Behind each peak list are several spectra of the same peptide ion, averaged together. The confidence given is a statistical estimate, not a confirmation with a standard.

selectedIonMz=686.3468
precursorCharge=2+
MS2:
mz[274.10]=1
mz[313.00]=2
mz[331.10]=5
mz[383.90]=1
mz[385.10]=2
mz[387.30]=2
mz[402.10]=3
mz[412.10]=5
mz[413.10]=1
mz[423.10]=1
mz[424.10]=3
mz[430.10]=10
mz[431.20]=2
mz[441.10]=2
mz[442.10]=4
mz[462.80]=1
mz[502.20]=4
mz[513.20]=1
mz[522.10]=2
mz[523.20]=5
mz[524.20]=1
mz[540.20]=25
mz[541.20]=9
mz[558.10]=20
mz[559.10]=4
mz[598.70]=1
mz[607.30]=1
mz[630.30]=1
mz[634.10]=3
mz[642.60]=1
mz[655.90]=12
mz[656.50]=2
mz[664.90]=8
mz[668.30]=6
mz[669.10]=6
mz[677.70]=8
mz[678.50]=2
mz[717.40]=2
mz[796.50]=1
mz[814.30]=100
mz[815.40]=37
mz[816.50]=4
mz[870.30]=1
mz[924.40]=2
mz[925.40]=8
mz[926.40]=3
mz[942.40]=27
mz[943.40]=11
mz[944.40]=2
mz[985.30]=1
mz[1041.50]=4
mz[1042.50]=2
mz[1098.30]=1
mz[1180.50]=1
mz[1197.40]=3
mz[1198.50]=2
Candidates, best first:
1) TGGDVQPSQDLVR (high)
Monoisotopic mass: 1370.6790 Da | Intensity explained: 78% | Bond coverage: 9 of 12
Explained peaks:
  274.10 y2
  387.30 y3
  502.20 y4
  630.30 y5
  717.40 y6
  814.30 y7
  942.40 y8
  1041.50 y9
  331.10 b4
  430.10 b5
  558.10 b6
  870.30 b9
  985.30 b10
  1197.40 b12
  924.40 y8-H2O
  925.40 y8-NH3
  412.10 b5-H2O
  540.20 b6-H2O
  402.10 a5
  413.10 b5-H2O 13C
  431.20 b5 13C
  541.20 b6-H2O 13C
  559.10 b6 13C
  815.40 y7 13C
  926.40 y8-NH3 13C
  943.40 y8 13C
  1042.50 y9 13C
  1198.50 b12 13C

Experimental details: This one is from Escherichia coli. Ions fragmented via CID. Fragment tolerance: 0.5 m/z.